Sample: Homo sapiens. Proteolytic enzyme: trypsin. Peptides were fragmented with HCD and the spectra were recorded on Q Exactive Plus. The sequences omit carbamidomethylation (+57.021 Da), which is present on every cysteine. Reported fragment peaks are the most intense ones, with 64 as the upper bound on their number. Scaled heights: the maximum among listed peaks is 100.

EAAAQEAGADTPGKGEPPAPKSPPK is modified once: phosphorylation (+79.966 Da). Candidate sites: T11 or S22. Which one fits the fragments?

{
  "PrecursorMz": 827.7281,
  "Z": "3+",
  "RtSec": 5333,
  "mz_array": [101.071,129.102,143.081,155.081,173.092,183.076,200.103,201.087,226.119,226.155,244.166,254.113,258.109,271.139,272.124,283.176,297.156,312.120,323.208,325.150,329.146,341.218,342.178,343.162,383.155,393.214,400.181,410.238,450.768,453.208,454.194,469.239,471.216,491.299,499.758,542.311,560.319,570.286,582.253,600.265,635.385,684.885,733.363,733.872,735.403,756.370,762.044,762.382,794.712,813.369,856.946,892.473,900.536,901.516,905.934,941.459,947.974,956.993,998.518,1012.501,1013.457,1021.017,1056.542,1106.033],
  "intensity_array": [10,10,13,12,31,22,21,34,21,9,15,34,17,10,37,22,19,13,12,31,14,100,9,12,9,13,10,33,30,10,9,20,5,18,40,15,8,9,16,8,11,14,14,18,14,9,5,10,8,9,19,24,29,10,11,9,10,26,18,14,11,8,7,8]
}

The residue carrying it is S22: EAAAQEAGADTPGKGEPPAPKS(+79.97)PPK. y9++ at 499.758, y14++ at 733.872 and y9 at 998.518 can be explained by S22 but not by T11.

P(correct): 99%
Identified fragments: 341.22 is y3; 499.76 is y9++; 272.12 is b3; 201.09 is b2; 254.11 is b3-H2O; 410.24 is y4-H3PO4; 325.15 is b4-H2O; 173.09 is a2; 450.77 is y9-H3PO4++; 900.54 is y9-H3PO4; 956.99 is y20-H3PO4++; 892.47 is y19-H3PO4++; 283.18 is int. PGK; 183.08 is b2-H2O; 200.10 is int. AQ; 469.24 is int. PGKGE; 856.95 is y18-H3PO4++; 998.52 is y9; 733.87 is y14++; 491.30 is int. PPAPK; 258.11 is int. QE; 582.25 is b6-H2O; 244.17 is y2; 735.40 is y15-H3PO4++; 329.15 is int. AQE; 684.89 is y14-H3PO4++; 733.36 is y6; 143.08 is int. AA; 323.21 is y3-H2O; 155.08 is int. PG; 343.16 is b4; 635.39 is y6-H3PO4; 905.93 is y18++; 400.18 is int. AAQE; 129.10 is y1-H2O; 453.21 is b5-H2O; 101.07 is imm(Q); 271.14 is int. AAQ; 941.46 is y19++; 342.18 is int. AAAQ; 454.19 is b5-NH3; 226.16 is y2-H2O; 1021.02 is y21-H3PO4++; 600.27 is b6; 1056.54 is y22-H3PO4++; 471.22 is b5